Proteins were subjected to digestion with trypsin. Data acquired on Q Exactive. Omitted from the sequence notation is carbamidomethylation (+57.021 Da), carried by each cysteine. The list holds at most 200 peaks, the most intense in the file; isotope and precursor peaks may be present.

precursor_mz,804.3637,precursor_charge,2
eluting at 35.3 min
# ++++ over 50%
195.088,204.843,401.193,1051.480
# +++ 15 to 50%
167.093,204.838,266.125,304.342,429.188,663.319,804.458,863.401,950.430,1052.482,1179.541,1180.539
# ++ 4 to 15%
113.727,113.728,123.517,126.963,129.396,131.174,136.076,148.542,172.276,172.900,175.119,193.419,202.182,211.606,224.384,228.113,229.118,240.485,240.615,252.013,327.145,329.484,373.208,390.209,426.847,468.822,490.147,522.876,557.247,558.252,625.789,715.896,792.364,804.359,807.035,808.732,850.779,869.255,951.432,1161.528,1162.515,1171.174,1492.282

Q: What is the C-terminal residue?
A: Arginine [R].

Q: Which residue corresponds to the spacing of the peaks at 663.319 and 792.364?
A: Measured gap 129.045 versus residue mass 129.043: a match to glutamate (E).

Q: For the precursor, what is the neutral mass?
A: The value is 1606.713 Da, the product of (m/z − 1.00728) and 2.

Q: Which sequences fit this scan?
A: YAGHQTSAESWGTGR, high

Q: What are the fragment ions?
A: 175.119 is y1, 390.209 is y4, 663.319 is y6, 792.364 is y7, 863.401 is y8, 950.430 is y9, 1051.480 is y10, 1179.541 is y11, 429.188 is b4, 557.247 is b5, 1161.528 is y11-H2O, 1162.515 is y11-NH3, 401.193 is a4, 804.359 is prec²⁺, 266.125 is internal AGH, 136.076 is Y immonium, 558.252 is b5 isotope, 951.432 is y9 isotope, 1052.482 is y10 isotope, 1180.539 is y11 isotope

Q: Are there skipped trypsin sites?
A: There are none.

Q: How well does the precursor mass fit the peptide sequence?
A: Calculated m/z 804.3635 implies an error of +0.3 ppm.

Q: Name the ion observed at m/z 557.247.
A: At m/z 557.247 the ion is b5, which denotes the first 5 residues (YAGHQ), charge 1+.